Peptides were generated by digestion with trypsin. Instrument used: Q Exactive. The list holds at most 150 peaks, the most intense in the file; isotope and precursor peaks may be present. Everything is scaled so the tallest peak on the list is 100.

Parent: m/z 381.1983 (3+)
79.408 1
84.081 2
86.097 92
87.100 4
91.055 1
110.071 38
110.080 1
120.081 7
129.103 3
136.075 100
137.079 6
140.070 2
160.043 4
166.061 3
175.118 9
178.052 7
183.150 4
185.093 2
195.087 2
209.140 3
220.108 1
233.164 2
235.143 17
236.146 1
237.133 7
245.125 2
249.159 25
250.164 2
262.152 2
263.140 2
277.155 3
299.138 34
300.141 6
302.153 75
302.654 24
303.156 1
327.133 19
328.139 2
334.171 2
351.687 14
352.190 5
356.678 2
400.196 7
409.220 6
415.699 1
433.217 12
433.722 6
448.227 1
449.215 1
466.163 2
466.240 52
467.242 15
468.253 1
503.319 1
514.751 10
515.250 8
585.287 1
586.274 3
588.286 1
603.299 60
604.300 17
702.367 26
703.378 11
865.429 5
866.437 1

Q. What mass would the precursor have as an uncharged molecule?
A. Mass (neutral) 1140.573 Da, computed as (m/z − 1.00728) × 3.

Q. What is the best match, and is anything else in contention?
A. LYYVHGFSR (99%)

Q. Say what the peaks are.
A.
  136.075 immonium Y
  86.097 immonium L/I
  302.153 y5²⁺
  603.299 y5
  466.240 y4
  110.071 immonium H
  299.138 int YY-CO
  702.367 y6
  249.159 a2
  302.654 y5²⁺ isotope
  327.133 int YY
  604.300 y5 isotope
  235.143 int YV-CO
  467.242 y4 isotope
  351.687 y6²⁺
  433.217 y7²⁺
  514.751 y8²⁺
  175.118 y1
  515.250 y8²⁺ isotope
  120.081 immonium F
  400.196 int YVH
  237.133 int VH
  300.141 int YY-CO isotope
  433.722 y7²⁺ isotope
  137.079 immonium Y isotope
  409.220 y3
  352.190 y6²⁺ isotope
  865.429 y7
  87.100 immonium L/I isotope
  277.155 b2
  209.140 int VH-CO
  586.274 y5-NH3
  195.087 int HG
  245.125 y2-NH3
  250.164 a2 isotope
  263.140 int YV
  328.139 int YY isotope
  262.152 y2
  866.437 y7 isotope
  448.227 y4-H2O
  236.146 int YV-CO isotope
  449.215 y4-NH3
  303.156 y5²⁺ 2nd isotope
  585.287 y5-H2O

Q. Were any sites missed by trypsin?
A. No site was missed.

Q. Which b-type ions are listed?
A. b2.